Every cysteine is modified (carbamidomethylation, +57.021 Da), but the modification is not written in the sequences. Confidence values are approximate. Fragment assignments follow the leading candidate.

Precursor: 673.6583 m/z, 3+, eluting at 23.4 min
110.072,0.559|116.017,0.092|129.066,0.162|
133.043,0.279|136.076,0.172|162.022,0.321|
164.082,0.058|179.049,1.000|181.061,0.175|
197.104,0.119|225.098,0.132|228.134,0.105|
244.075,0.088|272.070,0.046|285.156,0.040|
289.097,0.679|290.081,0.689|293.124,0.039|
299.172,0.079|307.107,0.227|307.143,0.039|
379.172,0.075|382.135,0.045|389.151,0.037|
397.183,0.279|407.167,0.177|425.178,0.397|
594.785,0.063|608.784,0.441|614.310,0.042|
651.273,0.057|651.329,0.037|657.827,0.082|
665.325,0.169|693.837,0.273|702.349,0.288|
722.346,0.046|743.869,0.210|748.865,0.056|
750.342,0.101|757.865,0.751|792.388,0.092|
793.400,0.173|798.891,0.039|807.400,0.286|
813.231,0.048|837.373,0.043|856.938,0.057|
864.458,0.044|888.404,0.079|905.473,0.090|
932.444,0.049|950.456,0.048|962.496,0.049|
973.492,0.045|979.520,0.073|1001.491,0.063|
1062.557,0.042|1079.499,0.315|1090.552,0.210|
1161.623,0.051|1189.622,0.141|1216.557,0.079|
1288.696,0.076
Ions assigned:
- y1 +C, 179.05
- y2 +Q, 307.11
- b4, 425.18
- b6 +PE, 651.27
- b7 +V, 750.34
- b8 +S, 837.37
- b9 +I, 950.46
- b10 +E, 1079.50
- b11 +H, 1216.56
- b11^2, 608.78
- b12^2 +L, 665.33
- b13^2 +G, 693.84
- b14^2 +Q, 757.87
- b15^2 +V, 807.40
- b16^2 +V, 856.94
- y2-H2O, 289.10
- y2-NH3, 290.08
- y3-NH3, 389.15
- b4-H2O, 407.17
- b9-H2O, 932.44
- b14-H2O^2, 748.87
- b15-NH3^2, 798.89
- a4, 397.18
- a7, 722.35
- internal SH-CO, 197.10
- internal SH, 225.10
- internal QV, 228.13
- internal GQV, 285.16
- internal LGQ, 299.17
- imm(H), 110.07
- imm(C(cam)), 133.04
Best candidate: AESHPEVSIEHLGQVVQC
Match confidence: almost certain, 99%
Mods: only the fixed ones | Precursor mass error: +0.2 ppm | Matched intensity: 70% | Bond coverage: 13 of 17 | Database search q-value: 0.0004 | Source protein: Mucin-5AC (MUC5AC, P98088) | Organism: Homo sapiens

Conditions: The sample was taken from Homo sapiens. The sample: material: sputum. Digest: trypsin. Instrument | Q Exactive HF.